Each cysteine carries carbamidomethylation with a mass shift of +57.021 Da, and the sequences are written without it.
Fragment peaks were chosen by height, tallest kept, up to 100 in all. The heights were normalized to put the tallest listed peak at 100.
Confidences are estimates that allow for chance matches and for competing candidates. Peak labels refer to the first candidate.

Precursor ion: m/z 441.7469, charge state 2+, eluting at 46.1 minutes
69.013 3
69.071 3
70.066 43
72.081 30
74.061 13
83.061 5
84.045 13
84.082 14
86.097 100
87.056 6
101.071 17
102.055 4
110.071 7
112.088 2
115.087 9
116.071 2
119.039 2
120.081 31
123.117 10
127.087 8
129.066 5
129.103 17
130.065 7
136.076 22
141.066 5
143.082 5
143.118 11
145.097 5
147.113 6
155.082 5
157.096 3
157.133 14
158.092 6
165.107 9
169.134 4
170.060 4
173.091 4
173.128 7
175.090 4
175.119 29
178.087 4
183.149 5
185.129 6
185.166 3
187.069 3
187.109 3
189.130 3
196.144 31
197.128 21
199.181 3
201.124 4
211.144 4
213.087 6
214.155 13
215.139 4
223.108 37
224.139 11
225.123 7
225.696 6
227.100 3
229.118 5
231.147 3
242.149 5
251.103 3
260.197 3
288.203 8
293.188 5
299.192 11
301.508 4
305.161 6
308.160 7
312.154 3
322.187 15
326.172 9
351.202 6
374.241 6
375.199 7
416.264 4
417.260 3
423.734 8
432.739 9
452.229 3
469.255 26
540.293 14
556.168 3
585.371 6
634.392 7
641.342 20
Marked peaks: 86.097: immonium L/I, 120.081: immonium F, 175.119: y1, 469.255: y3, 641.342: y5, 101.071: a1, 322.187: y2, 540.293: y4, 84.045: immonium Q-NH3, 74.061: immonium T, 214.155: a2, 224.139: b2-H2O, 432.739: parent-H2O++, 326.172: b3-NH3, 225.123: b2-NH3, 305.161: y2-NH3, 158.092: y1-NH3, 242.149: b2, 452.229: y3-NH3, 112.088: immonium R-NH3
Potential peptides:
1. QLTAFFR [0.99]
Formula: C42H63N11O10
Monoisotopic mass: 881.4759 Da
Precursor mass error: +3.7 ppm
Backbone bonds with an ion: 5 of 6
Protein match: tRNA-specific adenosine deaminase (tadA, A0ABY6IBP1)
Organism: Streptomyces peucetius
Neutral mass: 881.479 Da

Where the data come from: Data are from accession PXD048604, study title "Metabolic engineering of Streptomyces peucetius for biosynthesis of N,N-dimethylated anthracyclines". Sampled organism(s): Streptomyces peucetius subsp. caesius. Digested with trypsin. MS2 spectra: HCD, acquired on Q Exactive HF.